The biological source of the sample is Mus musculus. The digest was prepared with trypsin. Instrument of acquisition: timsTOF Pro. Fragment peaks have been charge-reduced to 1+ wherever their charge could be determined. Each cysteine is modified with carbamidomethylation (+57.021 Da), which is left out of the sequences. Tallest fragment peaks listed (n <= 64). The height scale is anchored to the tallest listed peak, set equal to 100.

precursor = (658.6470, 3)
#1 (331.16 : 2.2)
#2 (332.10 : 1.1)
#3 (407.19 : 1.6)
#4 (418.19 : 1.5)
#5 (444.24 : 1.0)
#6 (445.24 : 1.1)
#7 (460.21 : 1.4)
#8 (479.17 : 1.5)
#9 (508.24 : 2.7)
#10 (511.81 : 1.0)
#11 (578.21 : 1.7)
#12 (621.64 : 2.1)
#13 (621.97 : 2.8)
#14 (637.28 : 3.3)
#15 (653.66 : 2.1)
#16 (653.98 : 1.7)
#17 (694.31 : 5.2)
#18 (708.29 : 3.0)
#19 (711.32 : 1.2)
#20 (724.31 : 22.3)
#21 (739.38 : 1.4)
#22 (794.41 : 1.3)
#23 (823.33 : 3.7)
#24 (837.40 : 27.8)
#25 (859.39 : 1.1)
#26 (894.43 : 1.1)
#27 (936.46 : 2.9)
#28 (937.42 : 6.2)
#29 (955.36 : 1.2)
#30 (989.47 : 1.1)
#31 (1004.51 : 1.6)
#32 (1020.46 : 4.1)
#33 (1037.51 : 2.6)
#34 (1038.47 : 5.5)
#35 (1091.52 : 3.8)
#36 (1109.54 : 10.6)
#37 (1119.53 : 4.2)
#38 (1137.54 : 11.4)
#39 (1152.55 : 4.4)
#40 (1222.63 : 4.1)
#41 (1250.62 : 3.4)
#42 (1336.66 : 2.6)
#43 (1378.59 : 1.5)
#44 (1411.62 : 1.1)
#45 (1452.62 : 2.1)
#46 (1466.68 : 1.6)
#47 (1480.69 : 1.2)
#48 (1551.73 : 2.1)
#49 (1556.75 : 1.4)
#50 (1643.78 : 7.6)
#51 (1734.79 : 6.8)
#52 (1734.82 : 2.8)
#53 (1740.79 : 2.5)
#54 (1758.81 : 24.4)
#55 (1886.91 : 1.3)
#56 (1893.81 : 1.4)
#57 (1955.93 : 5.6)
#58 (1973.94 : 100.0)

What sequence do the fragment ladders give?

Since the precursor at m/z 658.6470 has charge 3+, its neutral mass is 1972.919 Da.

y ions, from the C-terminus, starting at water plus a proton (19.018):
y 407.19: +388.17 = a gap that this step does not resolve
y 508.24: +101.05 = T
y 637.28: +129.04 = E
y 724.31: +87.03 = S
y 837.40: +113.09 = L/I
y 936.46: +99.06 = V
y 1037.51: +101.05 = T
y 1152.55: +115.04 = D
y 1556.75: +404.20 = a gap that this step does not resolve
y 1643.78: +87.03 = S
y 1758.81: +115.03 = D
y 1886.91: +128.10 = K
From the last y ion up to MH+: 87.02 = S

Reading the b ions from the N-terminus, with a proton (1.007) as the start:
b 331.16: +330.15 = a gap that this step does not resolve
b 418.19: +87.03 = S
b 694.31: +276.12 = perhaps E + F (order unknown)
b 937.42: +243.11 = perhaps D + K, or G + W (order unknown)
b 1038.47: +101.05 = T
b 1137.54: +99.07 = V
b 1250.62: +113.08 = L/I
b 1466.68: +216.06 = perhaps D + T, or E + S (order unknown)

Joining the ladders at b 694.31 and y 1152.55: 128.07 = K

These steps get as far as SKDS<gap 276.12>KDTVLSET<gap 388.17>, leaving the gaps open. Each L may be isoleucine.

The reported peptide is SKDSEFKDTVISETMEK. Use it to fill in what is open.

276.12 Da is EF, whose residues add up to 276.111.
388.17 Da is MEK, whose residues add up to 388.178.
The peptide's calculated mass is 1972.930 Da.

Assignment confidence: 0.99
Identified fragments:
1973.94	precursor
837.40	y7
1758.81	y15
724.31	y6
1137.54	b10
1109.54	a10
1643.78	y14
937.42	b8
1038.47	b9
694.31	b6
1152.55	y10
1119.53	b10-H2O
1020.46	b9-H2O
1222.63	a11
1250.62	b11
637.28	y5
936.46	y8
508.24	y4
1037.51	y9
1740.79	y15-H2O
331.16	b3
407.19	y3
1466.68	b13
418.19	b4
460.21	b8-H2O(2+)
1556.75	y13
1886.91	y16